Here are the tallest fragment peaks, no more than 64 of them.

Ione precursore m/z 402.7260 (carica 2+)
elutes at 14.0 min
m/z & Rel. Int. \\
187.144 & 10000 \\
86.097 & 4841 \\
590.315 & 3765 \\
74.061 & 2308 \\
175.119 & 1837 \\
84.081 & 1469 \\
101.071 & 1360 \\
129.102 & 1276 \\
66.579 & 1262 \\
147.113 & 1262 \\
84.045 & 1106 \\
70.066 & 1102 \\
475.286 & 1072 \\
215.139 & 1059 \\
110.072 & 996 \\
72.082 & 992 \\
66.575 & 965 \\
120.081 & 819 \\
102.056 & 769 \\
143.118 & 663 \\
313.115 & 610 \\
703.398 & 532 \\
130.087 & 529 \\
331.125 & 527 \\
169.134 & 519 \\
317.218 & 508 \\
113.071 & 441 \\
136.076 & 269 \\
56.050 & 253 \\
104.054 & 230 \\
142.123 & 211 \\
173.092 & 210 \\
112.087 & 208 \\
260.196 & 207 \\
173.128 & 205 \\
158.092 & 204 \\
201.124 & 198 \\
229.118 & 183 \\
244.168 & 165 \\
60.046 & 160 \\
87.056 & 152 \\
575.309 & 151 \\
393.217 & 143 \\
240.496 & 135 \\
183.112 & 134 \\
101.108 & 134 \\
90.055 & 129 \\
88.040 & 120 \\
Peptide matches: {"TLDGTGLK": "very strong"}
Elemental formula: C34H61N9O13
Monoisotopic mass: 803.4389 Da
Explained intensity: 65%
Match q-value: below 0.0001
Source protein: Lipoprotein (MXAN_0235, Q1DFQ7)
Location: 119-126
Taxon: Myxococcus xanthus
Order not shown by the fragments: G4-T5
Peak labels:
  147.113 y1
  260.196 y2
  317.218 y3
  475.286 y5
  590.315 y6
  703.398 y7
  215.139 b2
  129.102 y1-H2O
  130.087 y1-NH3
  201.124 y4-NH3²⁺
  74.061 a1
  187.144 a2
  229.118 internal LD
  331.125 internal DGTG
  84.081 K-NH3 immonium
  86.097 L/I immonium
  88.040 D immonium
  101.108 K immonium

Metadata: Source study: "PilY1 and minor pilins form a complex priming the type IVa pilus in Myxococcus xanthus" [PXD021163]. Species sampled: Myxococcus xanthus DK 1622. The study asks how PilY1 and four minor pilins contribute to type IVa pilus extension in Myxococcus xanthus. Label-free proteomics was used on whole-cell extracts of cells grown on CTT agar and on pull-downs of tagged PilY1.3 or PilW3 against tagged GFP controls, to find interaction partners within the pilus machine. The sample: strain: DK1622 derivative. The sample was digested using trypsin. Run on Q Exactive.